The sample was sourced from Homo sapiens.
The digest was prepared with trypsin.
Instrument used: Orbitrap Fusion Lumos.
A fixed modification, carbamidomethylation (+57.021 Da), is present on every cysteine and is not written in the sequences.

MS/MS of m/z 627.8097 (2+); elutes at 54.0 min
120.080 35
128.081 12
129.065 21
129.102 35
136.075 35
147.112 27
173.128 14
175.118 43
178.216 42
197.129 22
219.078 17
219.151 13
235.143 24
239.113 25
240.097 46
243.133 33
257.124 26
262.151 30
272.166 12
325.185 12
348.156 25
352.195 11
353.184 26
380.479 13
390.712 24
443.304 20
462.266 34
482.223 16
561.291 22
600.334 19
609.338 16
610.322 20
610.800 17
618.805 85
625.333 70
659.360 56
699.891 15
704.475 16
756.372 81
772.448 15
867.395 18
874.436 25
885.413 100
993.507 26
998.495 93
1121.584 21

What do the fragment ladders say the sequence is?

With a charge of 2+, the precursor at m/z 627.8097 amounts to 1253.605 Da as a neutral molecule.

From a start of water plus a proton (19.018), the y ions read from the C-terminal end:
y1 175.118: +156.100 = R
y2 262.151: +87.033 = S
y4 462.266: +200.115 = a gap that could be L/I + S, or T + V
y5 625.333: +163.067 = Y
y6 756.372: +131.039 = M
y7 885.413: +129.041 = E
y8 998.495: +113.082 = L/I
Remainder from the last y ion to MH+: 256.12 = perhaps Q + Q

Combined: {256.12}LEMY{200.115}SR. These steps give only the mass of each gap. Read L as L or I.

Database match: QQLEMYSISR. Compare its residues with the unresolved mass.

256.12 Da is QQ, whose residues add up to 256.117.
200.115 Da is SI, whose residues add up to 200.116.
The peptide's calculated mass is 1253.607 Da.

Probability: 0.99
Fragment ions: 885.413 -> y7, 998.495 -> y8, 618.805 -> p-H2O++, 756.372 -> y6, 625.333 -> y5, 240.097 -> b2-NH3, 175.118 -> y1, 136.075 -> imm. Y, 462.266 -> y4, 243.133 -> int. LE, 262.151 -> y2, 257.124 -> b2, 353.184 -> b3-NH3, 239.113 -> b2-H2O, 867.395 -> y7-H2O, 482.223 -> b4-NH3, 352.195 -> b3-H2O